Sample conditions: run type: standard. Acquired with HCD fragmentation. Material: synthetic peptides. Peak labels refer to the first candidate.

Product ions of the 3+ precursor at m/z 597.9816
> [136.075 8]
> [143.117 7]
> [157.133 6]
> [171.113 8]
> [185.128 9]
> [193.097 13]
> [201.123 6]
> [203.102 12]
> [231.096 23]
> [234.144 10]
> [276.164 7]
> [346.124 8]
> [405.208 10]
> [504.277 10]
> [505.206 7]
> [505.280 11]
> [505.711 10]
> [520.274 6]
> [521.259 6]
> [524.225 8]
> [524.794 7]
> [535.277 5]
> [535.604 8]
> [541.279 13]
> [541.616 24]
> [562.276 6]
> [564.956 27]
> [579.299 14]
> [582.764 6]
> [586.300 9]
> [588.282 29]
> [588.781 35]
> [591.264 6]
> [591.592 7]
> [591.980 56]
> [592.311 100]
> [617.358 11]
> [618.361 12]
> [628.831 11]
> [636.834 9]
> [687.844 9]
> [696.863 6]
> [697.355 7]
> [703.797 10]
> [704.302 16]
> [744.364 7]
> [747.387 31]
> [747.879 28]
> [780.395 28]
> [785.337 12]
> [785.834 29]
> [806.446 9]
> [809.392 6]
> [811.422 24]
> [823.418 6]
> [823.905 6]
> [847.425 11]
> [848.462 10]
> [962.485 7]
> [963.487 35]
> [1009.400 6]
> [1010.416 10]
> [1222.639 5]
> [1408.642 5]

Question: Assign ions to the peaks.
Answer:
143.12 → a2
171.11 → b2
234.14 → y2
520.27 → y5
524.79 → b10(2+)
541.28 → y15(3+)
541.62 → y15(3+) isotope
564.96 → y16(3+)
591.98 → prec-18(3+)
592.31 → prec-17(3+)
636.83 → b12(2+)
696.86 → y13(2+)
744.36 → y7
747.39 → y14(2+)
806.45 → b8
811.42 → y15(2+)
823.42 → b16(2+)

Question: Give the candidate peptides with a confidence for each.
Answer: VAQTHVAVLESHTGQSK (99%)